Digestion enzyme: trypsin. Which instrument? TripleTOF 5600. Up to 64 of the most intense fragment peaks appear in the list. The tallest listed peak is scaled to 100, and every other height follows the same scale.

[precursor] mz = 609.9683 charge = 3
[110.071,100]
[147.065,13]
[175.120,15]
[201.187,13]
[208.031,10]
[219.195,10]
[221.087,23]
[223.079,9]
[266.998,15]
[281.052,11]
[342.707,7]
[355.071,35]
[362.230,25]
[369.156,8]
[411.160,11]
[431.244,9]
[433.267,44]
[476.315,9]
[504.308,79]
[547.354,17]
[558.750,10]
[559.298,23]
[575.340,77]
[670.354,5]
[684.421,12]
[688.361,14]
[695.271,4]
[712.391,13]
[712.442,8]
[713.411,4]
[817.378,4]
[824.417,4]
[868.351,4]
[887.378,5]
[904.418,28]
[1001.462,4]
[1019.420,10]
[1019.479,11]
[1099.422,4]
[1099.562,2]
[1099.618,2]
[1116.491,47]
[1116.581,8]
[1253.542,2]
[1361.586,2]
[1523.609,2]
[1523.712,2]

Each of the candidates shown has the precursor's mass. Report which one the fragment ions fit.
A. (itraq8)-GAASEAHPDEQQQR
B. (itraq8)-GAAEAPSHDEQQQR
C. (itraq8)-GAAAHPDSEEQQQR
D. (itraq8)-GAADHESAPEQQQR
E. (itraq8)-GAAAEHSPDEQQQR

The peptide is (itraq8)-GAAAHPDSEEQQQR (C). Matching the b and y ions to the spectrum gives 6 for A, 6 for B, 14 for C, 6 for D and 8 for E.

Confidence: 99%
Annotation:
ion	m/z
immonium H	110.071
b3	504.308
b4	575.340
y9	1116.491
b2	433.267
y7	904.418
b1	362.230
y4	559.298
a4	547.354
y1	175.120
b5	712.391
y8	1019.420
y9++	558.750
y3	431.244
a3	476.315
y7-NH3	887.378
y6	817.378
y10	1253.542